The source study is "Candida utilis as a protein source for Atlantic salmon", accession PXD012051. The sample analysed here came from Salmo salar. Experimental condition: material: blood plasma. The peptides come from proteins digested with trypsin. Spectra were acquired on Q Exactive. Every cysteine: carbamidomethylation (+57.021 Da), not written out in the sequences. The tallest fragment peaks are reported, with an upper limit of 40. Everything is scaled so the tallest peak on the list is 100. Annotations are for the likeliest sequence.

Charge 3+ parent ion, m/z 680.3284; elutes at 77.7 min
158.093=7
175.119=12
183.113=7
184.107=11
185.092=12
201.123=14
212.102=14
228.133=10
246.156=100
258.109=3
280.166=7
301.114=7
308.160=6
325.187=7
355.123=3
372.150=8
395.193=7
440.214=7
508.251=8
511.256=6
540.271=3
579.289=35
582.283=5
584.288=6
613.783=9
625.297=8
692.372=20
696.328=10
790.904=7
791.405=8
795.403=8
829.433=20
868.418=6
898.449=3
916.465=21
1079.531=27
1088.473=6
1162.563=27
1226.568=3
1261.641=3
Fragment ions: 175.119 is y1 +R; 246.156 is y2 +A; 508.251 is y4 +FD; 579.289 is y5 +A; 692.372 is y6 +I; 829.433 is y7 +H; 916.465 is y8 +S; 1079.531 is y9 +Y; 540.271 is y9++; 1226.568 is y10 +M[+15.9949]; 613.783 is y10++; 158.093 is y1-NH3; 898.449 is y8-H2O; 1162.563 is y10-CH4SO; 212.102 is b2-H2O; 325.187 is b3-H2O; 440.214 is b4-NH3; 511.256 is b5-NH3; 625.297 is b6-H2O; 696.328 is b7-H2O; 795.403 is b8-H2O; 228.133 is int IN; 258.109 is int ADA; 301.114 is int NAD; 372.150 is int NADA
Peptide candidates:
1. QTINADAVM[+15.9949]YSHIAFDAR (0.99)
Molecular formula: C88H135N25O29S
Precursor mass error: +2.7 ppm
Matched intensity: 78%
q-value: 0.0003
Stretches of unproven order: Q1-V8, F15-D16